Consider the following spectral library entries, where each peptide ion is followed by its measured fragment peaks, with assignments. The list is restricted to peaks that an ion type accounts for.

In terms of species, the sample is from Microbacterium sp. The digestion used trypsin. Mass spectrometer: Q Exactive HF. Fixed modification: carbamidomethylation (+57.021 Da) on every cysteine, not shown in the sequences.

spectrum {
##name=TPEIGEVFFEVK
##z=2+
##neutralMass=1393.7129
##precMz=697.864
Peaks
m/z 130.09 (148) [y1-NH3]
m/z 147.11 (165) [y1]
m/z 171.11 (316) [a2]
m/z 199.11 (999) [b2]
m/z 227.10 (577) [internal PE]
m/z 246.18 (174) [y2]
m/z 310.14 (158) [b3-H2O]
m/z 328.15 (817) [b3]
m/z 669.36 (211) [y5]
m/z 954.50 (923) [y8]
m/z 1067.58 (238) [y9]
m/z 1196.63 (260) [y10]
}
Confidence: confident, 99%

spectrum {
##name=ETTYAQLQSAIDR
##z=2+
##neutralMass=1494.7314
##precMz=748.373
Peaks
m/z 136.08 (350) [Imm-Y]
m/z 175.12 (216) [y1]
m/z 265.12 (209) [internal TY]
m/z 314.14 (205) [b3-H2O]
m/z 561.30 (220) [y5]
m/z 689.35 (616) [y6]
m/z 802.44 (322) [y7]
m/z 930.50 (734) [y8]
m/z 1001.54 (999) [y9]
m/z 1164.61 (261) [y10]
}
Confidence: confident, 99%

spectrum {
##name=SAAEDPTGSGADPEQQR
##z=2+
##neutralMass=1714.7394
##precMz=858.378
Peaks
m/z 131.08 (34) [a2]
m/z 159.08 (238) [b2]
m/z 175.12 (38) [y1]
m/z 199.11 (33) [internal PT]
m/z 201.09 (142) [internal AE]
m/z 230.11 (260) [b3]
m/z 245.08 (33) [internal ED]
m/z 303.18 (30) [y2]
m/z 316.11 (246) [internal AED]
m/z 343.16 (33) [internal PTGS]
m/z 359.16 (51) [b4]
m/z 431.23 (98) [y3]
m/z 456.17 (28) [b5-H2O]
m/z 474.19 (113) [b5]
m/z 621.79 (91) [y12++]
m/z 657.33 (999) [y5]
m/z 729.30 (31) [b8]
m/z 772.36 (100) [y6]
m/z 900.42 (256) [y8]
m/z 987.45 (143) [y9]
m/z 1044.47 (248) [y10]
m/z 1145.52 (131) [y11]
m/z 1224.57 (40) [y12-H2O]
m/z 1242.57 (710) [y12]
m/z 1357.60 (141) [y13]
}
Confidence: confident, 99%